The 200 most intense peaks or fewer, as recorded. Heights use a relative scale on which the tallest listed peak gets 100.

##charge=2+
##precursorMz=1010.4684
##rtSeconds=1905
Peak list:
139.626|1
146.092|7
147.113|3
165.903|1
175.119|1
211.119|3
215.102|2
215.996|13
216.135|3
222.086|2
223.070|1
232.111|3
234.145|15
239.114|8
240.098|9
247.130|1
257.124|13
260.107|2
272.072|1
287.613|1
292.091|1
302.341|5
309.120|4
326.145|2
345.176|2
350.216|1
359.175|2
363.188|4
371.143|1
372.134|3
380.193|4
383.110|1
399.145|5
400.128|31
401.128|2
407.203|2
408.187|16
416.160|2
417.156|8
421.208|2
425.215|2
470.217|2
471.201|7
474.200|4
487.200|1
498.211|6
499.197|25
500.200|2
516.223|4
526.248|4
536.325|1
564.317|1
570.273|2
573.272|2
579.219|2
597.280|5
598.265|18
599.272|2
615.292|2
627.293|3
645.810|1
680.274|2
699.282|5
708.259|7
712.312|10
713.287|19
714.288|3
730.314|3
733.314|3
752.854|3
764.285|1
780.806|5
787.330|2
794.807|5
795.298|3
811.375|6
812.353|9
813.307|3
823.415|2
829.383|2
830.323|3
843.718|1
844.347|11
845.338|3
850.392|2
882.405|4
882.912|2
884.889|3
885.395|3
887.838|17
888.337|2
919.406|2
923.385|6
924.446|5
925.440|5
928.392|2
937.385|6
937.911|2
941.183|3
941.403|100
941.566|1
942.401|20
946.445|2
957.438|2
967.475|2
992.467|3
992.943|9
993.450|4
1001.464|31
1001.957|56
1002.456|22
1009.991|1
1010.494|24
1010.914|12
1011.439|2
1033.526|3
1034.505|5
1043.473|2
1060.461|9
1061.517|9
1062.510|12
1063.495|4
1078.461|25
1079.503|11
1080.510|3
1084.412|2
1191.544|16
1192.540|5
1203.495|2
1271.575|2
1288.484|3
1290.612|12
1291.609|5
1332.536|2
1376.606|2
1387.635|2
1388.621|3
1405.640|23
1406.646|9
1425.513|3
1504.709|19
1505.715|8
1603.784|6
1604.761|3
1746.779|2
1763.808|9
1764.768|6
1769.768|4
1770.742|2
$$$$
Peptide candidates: {"QQC[+57.0215]VVDVLHPGC[+57.0215]TYESK": "99%"}
Mods: carbamidomethylation on C3 and carbamidomethylation on C12
Formula: C85H134N24O29S2
Calculated mass: 2018.9190 Da
Precursor error: +1.6 ppm
Matched intensity: 72%
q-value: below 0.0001
Protein: SSU ribosomal protein S24E (QR46_3194, A0A132NRV1)
Position in protein: 44-60
Observed mass: 2018.922 Da
Labelled peaks:
y1: 147.113
int. VD: 215.102
y2-H2O: 216.135
int. C[+57.0215]V-CO: 232.111
y2: 234.145
b2-H2O: 239.114
b2-NH3: 240.098
b2: 257.124
int. C[+57.0215]V: 260.107
y3-H2O: 345.176
int. VLH: 350.216
int. C[+57.0215]VV: 359.175
y3: 363.188
b3-H2O: 399.145
b3-NH3: 400.128
b3-NH3 isotope: 401.128
int. PGC[+57.0215]T: 416.160
b3: 417.156
y8^2+: 471.201
int. C[+57.0215]VVD: 474.200
b4-H2O: 498.211
b4-NH3: 499.197
b4-NH3 isotope: 500.200
b4: 516.223
y4: 526.248
int. PGC[+57.0215]TY: 579.219
b5-H2O: 597.280
b5-NH3: 598.265
b5-NH3 isotope: 599.272
b5: 615.292
y5: 627.293
y11^2+: 645.810
b6-H2O: 712.312
b6-NH3: 713.287
b6-NH3 isotope: 714.288
b6: 730.314
y13^2+: 752.854
y6: 787.330
b7-H2O: 811.375
b7-NH3: 812.353
b7: 829.383
y7: 844.347
y15^2+: 882.405
y15^2+ isotope: 882.912
b15-H2O^2+: 884.889
b15-H2O^2+ isotope: 885.395
y8-H2O: 923.385
b8-NH3: 925.440
y16-NH3^2+: 937.911
y8: 941.403
y8 isotope: 942.401
y16^2+: 946.445
prec-H2O^2+: 1001.464
prec-NH3^2+: 1001.957
prec-NH3^2+ isotope: 1002.456
y9-H2O: 1060.461
b9-H2O: 1061.517
b9-NH3: 1062.510
y9: 1078.461
y10: 1191.544
y10 isotope: 1192.540
y11: 1290.612
y11 isotope: 1291.609
b12-NH3: 1376.606
y12-H2O: 1387.635
y12-NH3: 1388.621
y12: 1405.640
y12 isotope: 1406.646
y13: 1504.709
y13 isotope: 1505.715
y14: 1603.784
y15-NH3: 1746.779
y15: 1763.808
b15-NH3: 1769.768

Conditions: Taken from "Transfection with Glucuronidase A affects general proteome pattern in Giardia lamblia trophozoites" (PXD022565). The sample originates from Giardia duodenalis assemblage B. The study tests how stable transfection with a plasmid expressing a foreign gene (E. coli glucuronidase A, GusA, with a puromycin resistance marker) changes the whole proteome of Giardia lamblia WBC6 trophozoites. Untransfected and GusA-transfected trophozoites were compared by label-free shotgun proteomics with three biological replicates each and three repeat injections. Sample details: strain: WBC6; material: trophozoites; genotype: wild type (untransfected); medium: modified TYI-S-33. The enzyme used for digestion was trypsin. Setup: Q Exactive HF, HCD.